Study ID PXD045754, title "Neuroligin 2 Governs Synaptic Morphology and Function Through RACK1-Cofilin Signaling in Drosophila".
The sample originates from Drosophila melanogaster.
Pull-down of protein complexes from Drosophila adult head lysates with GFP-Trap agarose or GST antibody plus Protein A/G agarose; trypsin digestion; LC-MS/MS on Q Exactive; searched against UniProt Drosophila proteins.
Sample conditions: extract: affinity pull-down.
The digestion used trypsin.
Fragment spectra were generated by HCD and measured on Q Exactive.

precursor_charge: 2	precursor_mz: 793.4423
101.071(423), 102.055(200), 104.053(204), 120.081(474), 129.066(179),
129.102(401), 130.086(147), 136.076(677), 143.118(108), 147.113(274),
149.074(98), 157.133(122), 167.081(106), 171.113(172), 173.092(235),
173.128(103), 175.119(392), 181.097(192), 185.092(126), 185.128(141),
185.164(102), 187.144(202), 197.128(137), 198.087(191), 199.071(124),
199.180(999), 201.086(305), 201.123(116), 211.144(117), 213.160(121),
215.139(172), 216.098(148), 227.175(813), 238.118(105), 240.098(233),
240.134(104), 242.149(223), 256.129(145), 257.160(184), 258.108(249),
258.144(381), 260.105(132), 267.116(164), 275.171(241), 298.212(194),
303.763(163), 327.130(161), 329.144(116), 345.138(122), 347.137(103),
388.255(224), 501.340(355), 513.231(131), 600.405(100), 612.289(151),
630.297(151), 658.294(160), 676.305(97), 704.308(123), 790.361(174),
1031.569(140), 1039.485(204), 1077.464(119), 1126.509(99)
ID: LLAEQSEQSVLLQK, secure, 99%
Modified residues: none
Formula: C69H120N18O24
Theoretical neutral mass: 1584.8723 Da
Error: -1.4 ppm
Intensity explained: 40%
Protein match: GH01576p (msk, Q86NK4)
Position in protein: 190-203
Species: Drosophila melanogaster
Order not shown by the fragments: E4-Q5, S6-S9
Annotated peaks:
a2 199.18
b2 227.18
imm. Q 101.07
y1-H2O 129.10
y2-NH3 258.14
y4 501.34
y1 147.11
y2 275.17
y3 388.26
imm. E 102.06
b3 298.21
y2-H2O 257.16
int EQS-H2O 327.13
y1-NH3 130.09
y9 1031.57
int EQS 345.14
int AEQ 329.14
y5 600.41